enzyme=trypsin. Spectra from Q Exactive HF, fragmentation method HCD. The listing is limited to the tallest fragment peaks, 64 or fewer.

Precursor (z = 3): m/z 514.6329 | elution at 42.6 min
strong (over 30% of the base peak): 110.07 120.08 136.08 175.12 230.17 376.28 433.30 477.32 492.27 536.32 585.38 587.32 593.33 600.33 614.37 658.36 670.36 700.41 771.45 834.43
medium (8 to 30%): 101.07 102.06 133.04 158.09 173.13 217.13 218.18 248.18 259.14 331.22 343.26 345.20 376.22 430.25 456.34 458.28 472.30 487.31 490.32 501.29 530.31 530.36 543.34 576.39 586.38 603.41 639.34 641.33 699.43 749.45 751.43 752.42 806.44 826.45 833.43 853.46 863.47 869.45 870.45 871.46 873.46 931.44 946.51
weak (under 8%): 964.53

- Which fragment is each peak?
  - 175.12: y1
- 530.31: y4
- 658.36: y5
- 600.33: y10^2
- 343.26: b1
- 472.30: b2
- 587.32: b3
- 700.41: b4
- 771.45: b5
- 158.09: y1-17
- 641.33: y5-17
- 101.07: immonium Q
- 102.06: immonium E
- 230.17: tag ion

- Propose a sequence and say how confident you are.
  1) [TMT6plex]-IEDLALQNQIR - 0.99
Probably co-isolated: [TMT6plex]-LLEYDTVTK[TMT6plex] (3+, m/z 513.97): y1 376.28, b2 456.34, y2 477.32, y3 576.39, b3 585.38, b5 863.47, b6 964.53